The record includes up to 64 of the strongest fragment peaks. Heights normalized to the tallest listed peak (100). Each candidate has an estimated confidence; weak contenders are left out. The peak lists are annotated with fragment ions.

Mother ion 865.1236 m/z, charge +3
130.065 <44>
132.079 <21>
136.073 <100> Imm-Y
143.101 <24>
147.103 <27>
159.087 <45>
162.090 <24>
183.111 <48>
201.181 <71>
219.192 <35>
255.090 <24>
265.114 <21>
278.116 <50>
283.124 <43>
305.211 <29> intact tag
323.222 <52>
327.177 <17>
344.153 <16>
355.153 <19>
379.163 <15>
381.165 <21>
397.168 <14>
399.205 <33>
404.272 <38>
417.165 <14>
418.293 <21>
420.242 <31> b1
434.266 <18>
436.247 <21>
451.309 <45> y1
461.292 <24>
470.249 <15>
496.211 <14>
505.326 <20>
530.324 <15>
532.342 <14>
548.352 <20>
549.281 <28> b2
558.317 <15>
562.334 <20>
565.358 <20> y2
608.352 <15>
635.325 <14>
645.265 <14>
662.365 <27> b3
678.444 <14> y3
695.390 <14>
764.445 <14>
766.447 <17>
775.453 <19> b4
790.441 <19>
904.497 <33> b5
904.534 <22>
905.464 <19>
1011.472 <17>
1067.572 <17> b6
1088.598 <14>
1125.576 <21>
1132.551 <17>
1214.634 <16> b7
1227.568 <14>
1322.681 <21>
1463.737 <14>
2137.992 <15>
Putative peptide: [iTRAQ8plex]-DELLEYFPEQAEFLNK[iTRAQ8plex]
Assignment confidence: very strong
PTMs: an iTRAQ 8-plex tag on the N-terminus and an iTRAQ 8-plex tag on K16
Elemental formula: C106[13C]14H181N25[15N]2O36
Calculated monoisotopic mass: 2592.3573 Da
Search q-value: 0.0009

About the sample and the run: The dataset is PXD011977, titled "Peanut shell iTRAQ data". The sample material stems from Arachis hypogaea. Sample details: run type: fraction series; material: shell; extract: high-pH reversed-phase peptide fraction; itraq channels: mixed treatment conditions. Proteolysis: trypsin. Instrument: TripleTOF 5600.